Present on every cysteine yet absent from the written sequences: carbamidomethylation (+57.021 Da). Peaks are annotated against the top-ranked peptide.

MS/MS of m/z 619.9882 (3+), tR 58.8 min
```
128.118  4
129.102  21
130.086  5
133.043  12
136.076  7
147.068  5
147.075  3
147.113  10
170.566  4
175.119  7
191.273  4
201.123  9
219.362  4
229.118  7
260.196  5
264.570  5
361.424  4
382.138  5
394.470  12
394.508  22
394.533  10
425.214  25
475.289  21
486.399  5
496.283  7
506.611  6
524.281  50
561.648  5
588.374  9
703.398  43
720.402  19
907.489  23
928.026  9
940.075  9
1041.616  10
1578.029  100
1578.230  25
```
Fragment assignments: y1 +K 147.113, y2 +I 260.196, y4 +SQ 475.289, y5 +I 588.374, y6 +D 703.398, y8 +GF 907.489, b4 425.214, b5 +V 524.281, b7 +PV 720.402, y1-18 129.102, y1-17 130.086, a2 147.075, a5 496.283, SI internal 201.123, DI internal 229.118, imm(C(cam)) 133.043
Best candidate: SSIHVPVACGFDISQIK (very high)
PTMs: only the fixed ones | Molecular formula: C82H132N22O25S | Calculated mass: 1856.9455 Da | Error: -1.5 ppm | Cleavages seen: 9 of 16 | Measured neutral mass: 1856.943 Da | Order taken from the database: S1-H4, P6-V7, A8-C9, G10-F11, S14-Q15

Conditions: Derived from Schistosoma mansoni. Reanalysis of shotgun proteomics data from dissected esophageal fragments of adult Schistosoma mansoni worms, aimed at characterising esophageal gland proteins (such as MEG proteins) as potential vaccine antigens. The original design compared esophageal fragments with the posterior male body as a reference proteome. Sample conditions: material: esophageal fragment of adult worm; time: adult, 45 days after mouse infection. Proteolysis: trypsin. Mass spectrometer used: Q Exactive HF.